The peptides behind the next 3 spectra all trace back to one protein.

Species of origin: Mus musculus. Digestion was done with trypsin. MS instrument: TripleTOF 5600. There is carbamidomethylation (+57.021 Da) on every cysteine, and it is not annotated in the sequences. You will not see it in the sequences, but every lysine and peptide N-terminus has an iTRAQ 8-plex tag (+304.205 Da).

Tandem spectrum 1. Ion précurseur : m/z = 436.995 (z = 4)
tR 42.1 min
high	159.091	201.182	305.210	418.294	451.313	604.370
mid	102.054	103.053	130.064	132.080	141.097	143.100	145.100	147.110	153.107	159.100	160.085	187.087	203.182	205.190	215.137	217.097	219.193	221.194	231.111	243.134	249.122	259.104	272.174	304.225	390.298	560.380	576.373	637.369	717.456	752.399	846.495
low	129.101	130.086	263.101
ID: LWIEFDGEK - 99%
Ions assigned:
- y(1), 451.313
- y(3), 637.369
- y(4), 752.399
- b(1), 418.294
- b(2), 604.370
- b(3), 717.456
- b(4), 846.495
- a(1), 390.298
- a(2), 576.373
- internal-FD, 263.101
- imm E, 102.054
- imm W, 159.091
- intact tag, 305.210

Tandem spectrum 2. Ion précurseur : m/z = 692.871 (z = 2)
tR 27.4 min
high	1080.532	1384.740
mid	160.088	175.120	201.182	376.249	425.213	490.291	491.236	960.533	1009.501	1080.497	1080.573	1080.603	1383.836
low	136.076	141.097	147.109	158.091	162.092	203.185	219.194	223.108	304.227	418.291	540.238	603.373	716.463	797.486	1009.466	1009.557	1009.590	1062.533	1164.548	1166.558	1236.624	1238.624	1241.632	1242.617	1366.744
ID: ANILEDSYR - 99%
Ions assigned:
- y(1), 175.120
- y(3), 425.213
- y(4), 540.238
- y(8), 1009.501
- b(1), 376.249
- b(2), 490.291
- b(3), 603.373
- b(4), 716.463
- b(6), 960.533
- y(1)-NH3, 158.091
- prec, 1384.740
- imm Y, 136.076

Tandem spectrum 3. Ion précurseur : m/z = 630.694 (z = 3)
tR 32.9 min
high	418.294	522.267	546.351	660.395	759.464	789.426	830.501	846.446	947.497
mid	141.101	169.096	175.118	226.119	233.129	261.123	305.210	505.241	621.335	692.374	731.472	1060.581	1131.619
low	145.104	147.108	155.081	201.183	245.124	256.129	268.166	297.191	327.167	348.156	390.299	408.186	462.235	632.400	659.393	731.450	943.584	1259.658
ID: LQNVAITGPAVPYSR - 99%
Ions assigned:
- y(1), 175.118
- y(4), 522.267
- y(5), 621.335
- y(6), 692.374
- y(7), 789.426
- y(8), 846.446
- y(9), 947.497
- y(10), 1060.581
- y(11), 1131.619
- b(1), 418.294
- b(2), 546.351
- b(3), 660.395
- b(4), 759.464
- b(5), 830.501
- b(6), 943.584
- y(2)-NH3, 245.124
- y(3)-NH3, 408.186
- y(4)-NH3, 505.241
- a(1), 390.299
- a(3), 632.400
- a(4), 731.472
- internal-PA-CO, 141.101
- internal-GP, 155.081
- internal-PA, 169.096
- internal-GPA, 226.119
- internal-PY-CO, 233.129
- internal-TGP, 256.129
- internal-PY, 261.123
- internal-PAV, 268.166
- internal-TGPA, 327.167
- internal-PYS, 348.156
- intact tag, 305.210

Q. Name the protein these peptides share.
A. E3 ubiquitin-protein ligase NEDD4 (Nedd4, P46935).

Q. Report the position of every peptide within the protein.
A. LQNVAITGPAVPYSR (493-507), ANILEDSYR (537-545), LWIEFDGEK (560-568).

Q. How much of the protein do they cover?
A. Covered residues: 33/887 (4%).